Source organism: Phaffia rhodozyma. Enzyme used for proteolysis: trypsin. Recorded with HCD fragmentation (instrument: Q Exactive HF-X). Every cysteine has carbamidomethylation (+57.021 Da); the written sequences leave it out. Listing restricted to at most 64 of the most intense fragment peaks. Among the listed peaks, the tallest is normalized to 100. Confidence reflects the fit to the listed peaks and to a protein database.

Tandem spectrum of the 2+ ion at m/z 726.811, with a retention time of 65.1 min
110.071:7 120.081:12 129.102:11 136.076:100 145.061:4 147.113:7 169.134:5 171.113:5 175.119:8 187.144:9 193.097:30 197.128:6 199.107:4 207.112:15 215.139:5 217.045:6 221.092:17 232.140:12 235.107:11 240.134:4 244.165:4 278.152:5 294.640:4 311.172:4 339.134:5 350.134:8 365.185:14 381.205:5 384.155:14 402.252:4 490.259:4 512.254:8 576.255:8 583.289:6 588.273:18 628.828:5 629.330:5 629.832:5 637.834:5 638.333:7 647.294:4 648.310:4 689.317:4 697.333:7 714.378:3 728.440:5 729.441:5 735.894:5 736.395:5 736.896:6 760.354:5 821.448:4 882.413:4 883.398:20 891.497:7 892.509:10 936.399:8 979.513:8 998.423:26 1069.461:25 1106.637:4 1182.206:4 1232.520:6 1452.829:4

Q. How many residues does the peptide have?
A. Number of residues: 13.

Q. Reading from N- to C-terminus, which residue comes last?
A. Residue: lysine (K).

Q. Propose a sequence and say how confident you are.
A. GYYADGENAFSMK
ID confidence: 99%

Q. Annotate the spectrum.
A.
imm(Y)	136.076
a2	193.097
y9	998.423
y10	1069.461
y8	883.398
b2	221.092
int YA-CO	207.112
b3	384.155
y3	365.185
imm(F)	120.081
y1-H2O	129.102
int YA	235.107
y4	512.254
int YAD	350.134
y6	697.333
y1	147.113
y11	1232.520
y5	583.289
y2	278.152

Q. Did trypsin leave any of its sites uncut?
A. Missed cleavages: none.

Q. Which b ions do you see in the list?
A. b2 and b3.

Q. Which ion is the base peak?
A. m/z: 136.076 | Ion: imm(Y) | Description: the immonium ion of tyrosine